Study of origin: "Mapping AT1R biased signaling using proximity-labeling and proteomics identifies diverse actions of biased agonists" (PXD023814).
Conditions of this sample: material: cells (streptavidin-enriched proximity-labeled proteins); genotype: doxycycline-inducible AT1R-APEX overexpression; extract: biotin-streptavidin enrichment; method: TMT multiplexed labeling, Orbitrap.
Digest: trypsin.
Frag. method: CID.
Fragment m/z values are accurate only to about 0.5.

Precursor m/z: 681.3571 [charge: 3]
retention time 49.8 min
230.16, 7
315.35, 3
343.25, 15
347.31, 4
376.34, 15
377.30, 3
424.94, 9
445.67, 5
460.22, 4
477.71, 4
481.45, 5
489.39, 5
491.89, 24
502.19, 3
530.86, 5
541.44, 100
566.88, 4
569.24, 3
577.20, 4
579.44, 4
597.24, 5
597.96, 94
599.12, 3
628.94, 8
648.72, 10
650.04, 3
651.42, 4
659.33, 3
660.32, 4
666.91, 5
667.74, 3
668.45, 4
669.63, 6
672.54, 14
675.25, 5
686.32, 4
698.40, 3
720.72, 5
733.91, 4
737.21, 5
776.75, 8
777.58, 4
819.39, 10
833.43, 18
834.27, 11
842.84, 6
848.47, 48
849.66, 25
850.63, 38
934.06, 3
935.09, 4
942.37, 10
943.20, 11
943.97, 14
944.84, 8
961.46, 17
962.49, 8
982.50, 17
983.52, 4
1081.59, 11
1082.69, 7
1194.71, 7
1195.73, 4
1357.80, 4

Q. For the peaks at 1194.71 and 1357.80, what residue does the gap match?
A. Gap: 163.09 | Match: tyrosine (Y) | Residue mass: 163.06

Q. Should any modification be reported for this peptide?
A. Yes. Modification list: a TMT 6/10/11-plex tag on the N-terminus.

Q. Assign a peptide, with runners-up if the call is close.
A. (+229.16)-FQAEGGYVLYPQIGDR
Match probability: 99%

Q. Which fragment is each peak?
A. 541.44 b8 2+; 597.96 b9 2+; 848.47 y7; 849.66 y7 iso1; 491.89 b7 2+; 833.43 y15 2+; 961.46 y8; 982.50 b7; 343.25 y6 2+; 1081.59 b8; 819.39 b6; 424.94 y7 2+; 962.49 y8 iso1; 1194.71 b9; 1082.69 b8 iso1; 481.45 y8 2+; 530.86 y9 2+; 460.22 y4; 733.91 y13 2+; 983.52 b7 iso1; 347.31 y3; 1357.80 b10; 1195.73 b9 iso1; 660.32 y12-H2O 2+

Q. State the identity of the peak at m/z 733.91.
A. m/z 733.91 is assigned as y13 2+, that is, the last 13 residues (EGGYVLYPQIGDR), charge 2+.

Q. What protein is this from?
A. Ephrin-B3 (EFNB3, Q15768), residues 42 to 57.

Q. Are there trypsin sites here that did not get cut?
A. Zero.

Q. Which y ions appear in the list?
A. y3, y4, y6, y7, y8, y9, y13 and y15.